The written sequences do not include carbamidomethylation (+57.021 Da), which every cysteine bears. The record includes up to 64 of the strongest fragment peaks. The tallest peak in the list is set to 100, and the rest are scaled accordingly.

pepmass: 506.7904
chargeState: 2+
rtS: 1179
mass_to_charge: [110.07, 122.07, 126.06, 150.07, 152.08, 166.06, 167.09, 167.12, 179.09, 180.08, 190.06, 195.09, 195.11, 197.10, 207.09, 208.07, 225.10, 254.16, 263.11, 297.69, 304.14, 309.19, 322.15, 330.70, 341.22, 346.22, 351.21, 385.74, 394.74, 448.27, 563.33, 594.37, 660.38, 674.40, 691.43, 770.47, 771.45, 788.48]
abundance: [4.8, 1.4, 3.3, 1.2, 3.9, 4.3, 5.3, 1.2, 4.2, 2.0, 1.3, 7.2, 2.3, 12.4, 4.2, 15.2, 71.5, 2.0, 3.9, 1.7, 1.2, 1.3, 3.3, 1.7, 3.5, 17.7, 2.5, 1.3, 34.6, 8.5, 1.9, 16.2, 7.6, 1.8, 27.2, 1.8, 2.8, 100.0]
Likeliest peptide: SHPPPRPPK
ID confidence: confident, 98%
Monoisotopic mass: 1011.5614 Da
Backbone bonds with an ion: 4 of 8
Protein: Protein THEMIS (THEMIS, Q8N1K5)
Measured neutral mass: 1011.566 Da
Stretches of unproven order: S1-H2, P5-R6, P7-K9
Explained peaks:
y7	788.48
b2	225.10
y7(2+)	394.74
y6	691.43
y6(2+)	346.22
y5	594.37
a2	197.10
int(PPPR)	448.27
Imm-H	110.07
b2-18	207.09
y3	341.22
b3	322.15
y7-17	771.45
int(PPR)	351.21
int(PP)	195.11
int(PR)	254.16
y6-17	674.40
y5(2+)	297.69
int(PP-28)	167.12
b3-18	304.14

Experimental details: Origin (species): Homo sapiens. Frag. method: HCD.